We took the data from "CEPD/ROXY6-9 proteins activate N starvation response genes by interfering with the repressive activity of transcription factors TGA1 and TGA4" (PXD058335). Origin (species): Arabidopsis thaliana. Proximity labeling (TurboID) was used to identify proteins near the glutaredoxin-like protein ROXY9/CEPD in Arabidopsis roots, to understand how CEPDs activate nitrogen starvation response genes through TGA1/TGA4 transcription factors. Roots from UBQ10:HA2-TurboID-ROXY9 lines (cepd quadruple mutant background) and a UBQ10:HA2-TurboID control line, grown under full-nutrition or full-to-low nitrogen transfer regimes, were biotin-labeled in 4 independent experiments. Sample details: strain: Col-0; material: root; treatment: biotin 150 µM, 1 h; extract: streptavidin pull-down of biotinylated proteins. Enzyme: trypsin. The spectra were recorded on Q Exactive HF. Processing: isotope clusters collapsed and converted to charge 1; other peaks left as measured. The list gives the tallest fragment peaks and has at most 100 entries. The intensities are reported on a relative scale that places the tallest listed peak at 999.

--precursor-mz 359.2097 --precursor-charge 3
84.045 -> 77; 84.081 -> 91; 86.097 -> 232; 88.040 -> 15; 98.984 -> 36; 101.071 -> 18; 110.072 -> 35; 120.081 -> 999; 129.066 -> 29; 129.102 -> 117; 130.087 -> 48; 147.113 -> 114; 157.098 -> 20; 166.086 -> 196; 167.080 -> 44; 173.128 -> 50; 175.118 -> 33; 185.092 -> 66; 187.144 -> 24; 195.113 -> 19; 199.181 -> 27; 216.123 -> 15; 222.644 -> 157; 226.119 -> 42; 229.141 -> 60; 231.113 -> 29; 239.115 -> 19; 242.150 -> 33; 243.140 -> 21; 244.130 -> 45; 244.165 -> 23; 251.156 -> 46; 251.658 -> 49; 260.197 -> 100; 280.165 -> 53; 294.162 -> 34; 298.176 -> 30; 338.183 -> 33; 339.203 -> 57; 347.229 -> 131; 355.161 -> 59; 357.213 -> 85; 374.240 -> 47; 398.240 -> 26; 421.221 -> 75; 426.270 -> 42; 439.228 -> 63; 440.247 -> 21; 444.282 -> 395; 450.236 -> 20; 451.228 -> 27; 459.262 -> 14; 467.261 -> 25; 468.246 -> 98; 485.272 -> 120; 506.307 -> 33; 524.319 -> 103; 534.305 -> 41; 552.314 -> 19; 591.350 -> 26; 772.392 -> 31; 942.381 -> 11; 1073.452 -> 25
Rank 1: DKLQFPSLK - 99%
Monoisotopic mass: 1074.6073 Da | Precursor mass error: -0.1 ppm | Precursor neutral mass: 1074.607 Da | Residues whose order the peaks leave open: D1-K2
Fragment assignments:
Imm-F: 120.081
y4: 444.282
Imm-L/I: 86.097
y4++: 222.644
y3: 347.229
b4: 485.272
y1-H2O: 129.102
y1: 147.113
y2: 260.197
b4-NH3: 468.246
Imm-K-NH3: 84.081
b3: 357.213
Imm-Q-NH3: 84.045
internal PS: 185.092
b3-H2O: 339.203
internal PSL-H2O: 280.165
y1-NH3: 130.087
b2: 244.130
internal PS-H2O: 167.080
y4-H2O: 426.270
b2-H2O: 226.119
internal LQ: 242.150
internal PSL: 298.176
y5: 591.350
b4-H2O: 467.261
b4++: 243.140
internal PS-CO: 157.098
Imm-Q: 101.071
a1: 88.040